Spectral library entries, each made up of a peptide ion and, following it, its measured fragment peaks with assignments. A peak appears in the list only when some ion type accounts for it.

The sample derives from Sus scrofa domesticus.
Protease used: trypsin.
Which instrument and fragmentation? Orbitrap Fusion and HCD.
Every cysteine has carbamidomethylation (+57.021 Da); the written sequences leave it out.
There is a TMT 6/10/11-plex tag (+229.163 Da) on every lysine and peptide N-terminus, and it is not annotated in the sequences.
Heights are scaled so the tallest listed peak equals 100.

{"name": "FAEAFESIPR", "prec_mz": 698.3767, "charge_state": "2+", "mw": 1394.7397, "msms": {"102.055": [8, "E immonium"], "120.081": [22, "F immonium"], "158.092": [8, "y1-17"], "175.119": [23, "y1"], "230.170": [100, "whole tag"], "255.145": [25, "y2-17"], "272.171": [16, "y2"], "349.243": [10, "a1"], "377.238": [14, "b1"], "472.289": [16, "y4"], "577.318": [14, "b3"], "648.355": [21, "b4"], "731.378": [7, "y6-17"], "795.423": [13, "b5"], "819.435": [11, "y7"], "924.467": [16, "b6"], "993.485": [12, "b7-18"], "1011.496": [17, "b7"], "1019.514": [13, "y9"]}}
Posterior probability: 0.99

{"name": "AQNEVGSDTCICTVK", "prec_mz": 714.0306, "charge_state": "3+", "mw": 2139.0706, "msms": {"101.071": [9, "Q immonium"], "102.055": [6, "E immonium"], "133.043": [18, "C(cam) immonium"], "216.098": [5, "internal-NE-28"], "217.082": [6, "internal-DT"], "230.170": [49, "whole tag"], "234.091": [6, "internal-TC-28"], "244.093": [7, "internal-NE"], "262.085": [8, "internal-TC"], "301.208": [10, "b1"], "361.136": [10, "internal-GSDT"], "376.276": [100, "y1"], "429.266": [17, "b2"], "475.344": [49, "y2"], "543.309": [22, "b3"], "576.391": [69, "y3"], "644.356": [10, "a4"], "672.351": [87, "b4"], "736.422": [82, "y4"], "743.426": [12, "a5"], "753.405": [5, "b5-18"], "771.420": [68, "b5"], "828.441": [21, "b6"], "849.508": [21, "y5"], "915.474": [14, "b7"], "1030.500": [26, "b8"], "1131.556": [10, "b9"]}}
Posterior probability: 0.99

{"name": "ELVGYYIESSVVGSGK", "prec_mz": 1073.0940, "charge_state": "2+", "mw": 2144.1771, "msms": {"136.075": [7, "Y immonium"], "230.170": [100, "whole tag"], "331.217": [19, "a1"], "359.212": [60, "b1"], "376.275": [35, "y1"], "433.296": [24, "y2"], "444.301": [17, "a2"], "472.296": [70, "b2"], "520.328": [17, "y3"], "543.369": [13, "a3"], "571.364": [44, "b3"], "577.350": [54, "y4"], "628.385": [36, "b4"], "676.417": [35, "y5"], "763.453": [17, "a5"], "775.484": [11, "y6"], "791.448": [34, "b5"], "862.515": [15, "y7"], "926.518": [7, "a6"], "949.546": [16, "y8"], "954.510": [36, "b6"], "1060.581": [5, "y9-18"], "1064.083": [9, "precursor-18^2"], "1067.592": [15, "b7"], "1078.592": [16, "y9"], "1191.672": [9, "y10"], "1196.629": [8, "b8"], "1354.736": [8, "y11"], "1574.828": [6, "y13"]}}
Posterior probability: 0.99

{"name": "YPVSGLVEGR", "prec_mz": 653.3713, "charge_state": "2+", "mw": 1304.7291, "msms": {"102.055": [5, "E immonium"], "136.076": [8, "Y immonium"], "158.092": [7, "y1-17"], "175.119": [26, "y1"], "215.113": [3, "y2-17"], "230.170": [100, "whole tag"], "232.140": [19, "y2"], "365.239": [24, "a1"], "393.234": [26, "b1"], "490.284": [5, "b2"], "561.358": [4, "a3"], "589.353": [7, "b3"], "717.384": [3, "y7"], "733.409": [17, "b5"], "846.490": [8, "b6"], "896.487": [5, "y9-17"], "913.510": [46, "y9"], "1074.601": [4, "b8"]}}
Posterior probability: 0.99